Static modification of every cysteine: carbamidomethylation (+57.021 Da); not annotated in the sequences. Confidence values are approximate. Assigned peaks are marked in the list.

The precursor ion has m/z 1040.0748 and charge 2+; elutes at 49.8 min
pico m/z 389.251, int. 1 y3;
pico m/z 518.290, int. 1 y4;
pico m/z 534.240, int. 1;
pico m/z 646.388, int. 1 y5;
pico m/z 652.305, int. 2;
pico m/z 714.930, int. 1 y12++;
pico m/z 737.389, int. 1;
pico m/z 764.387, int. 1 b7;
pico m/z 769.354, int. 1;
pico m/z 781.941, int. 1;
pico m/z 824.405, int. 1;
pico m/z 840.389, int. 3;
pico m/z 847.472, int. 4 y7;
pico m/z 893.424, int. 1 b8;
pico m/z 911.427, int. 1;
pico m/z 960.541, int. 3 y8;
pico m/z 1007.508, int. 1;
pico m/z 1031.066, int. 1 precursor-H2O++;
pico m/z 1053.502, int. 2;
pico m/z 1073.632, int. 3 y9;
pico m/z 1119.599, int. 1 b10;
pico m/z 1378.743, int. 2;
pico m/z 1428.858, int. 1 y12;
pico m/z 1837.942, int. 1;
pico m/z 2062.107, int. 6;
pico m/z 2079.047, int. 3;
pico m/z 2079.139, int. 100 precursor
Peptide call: VSYTEAIEILLNSKENKK (90%)
Monoisotopic mass: 2078.1259 Da
Error: +4.4 ppm
Share of listed intensity explained: 82%
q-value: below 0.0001
Source protein: Asparagine--tRNA ligase (asnS, A0A3M7TF71)
Organism: Chryseobacterium nematophagum
Order not fixed by the main ion series: V1-A6, N12-S13, N16-K18

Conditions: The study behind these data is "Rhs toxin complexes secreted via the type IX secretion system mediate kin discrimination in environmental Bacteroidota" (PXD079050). The sample was taken from Chryseobacterium nematophagum. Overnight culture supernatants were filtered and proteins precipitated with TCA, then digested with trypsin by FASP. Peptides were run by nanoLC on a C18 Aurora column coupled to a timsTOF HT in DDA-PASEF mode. Sample conditions: material: culture supernatant (secreted proteins); time: overnight culture; extract: TCA precipitation. Proteins were digested with trypsin. MS used: timsTOF HT.